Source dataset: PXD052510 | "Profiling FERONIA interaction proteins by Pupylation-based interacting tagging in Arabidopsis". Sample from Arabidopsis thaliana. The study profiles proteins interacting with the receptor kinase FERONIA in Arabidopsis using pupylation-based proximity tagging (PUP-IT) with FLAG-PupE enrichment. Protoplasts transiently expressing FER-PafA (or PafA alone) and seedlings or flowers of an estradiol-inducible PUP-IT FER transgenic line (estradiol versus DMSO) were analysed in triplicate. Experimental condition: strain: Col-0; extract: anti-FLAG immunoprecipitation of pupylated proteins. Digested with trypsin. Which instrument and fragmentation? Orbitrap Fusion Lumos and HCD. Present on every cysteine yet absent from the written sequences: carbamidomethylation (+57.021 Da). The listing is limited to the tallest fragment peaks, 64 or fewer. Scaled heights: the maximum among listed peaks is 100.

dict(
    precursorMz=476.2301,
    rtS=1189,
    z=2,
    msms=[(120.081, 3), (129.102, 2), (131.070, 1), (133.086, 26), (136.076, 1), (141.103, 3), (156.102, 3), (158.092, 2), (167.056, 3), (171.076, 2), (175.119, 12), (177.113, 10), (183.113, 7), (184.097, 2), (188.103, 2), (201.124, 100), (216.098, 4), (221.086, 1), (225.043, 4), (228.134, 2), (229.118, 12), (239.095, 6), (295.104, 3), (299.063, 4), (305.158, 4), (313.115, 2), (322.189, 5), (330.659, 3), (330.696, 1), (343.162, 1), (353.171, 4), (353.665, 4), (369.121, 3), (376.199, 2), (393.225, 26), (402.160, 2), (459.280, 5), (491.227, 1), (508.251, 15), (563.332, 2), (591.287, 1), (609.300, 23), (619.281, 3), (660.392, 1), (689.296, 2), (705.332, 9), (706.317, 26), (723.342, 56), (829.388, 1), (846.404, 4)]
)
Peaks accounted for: 175.119: y1, 322.189: y2, 393.225: y3, 508.251: y4, 609.300: y5, 723.342: y6, 229.118: b2, 343.162: b3, 158.092: y1-NH3, 376.199: y3-NH3, 491.227: y4-NH3, 591.287: y5-H2O, 705.332: y6-H2O, 706.317: y6-NH3, 353.171: y6-H2O 2+, 353.665: y6-NH3 2+, 201.124: a2, 188.103: int NT-CO, 216.098: int NT, 228.134: int LN, 402.160: int NTDA, 120.081: imm F
Best candidate: DLNTDAFR
Confidence in the match: 99%
Runners-up: none found
Precursor mass error: -0.1 ppm | Observed mass: 950.446 Da | Order not shown by the fragments: D1-L2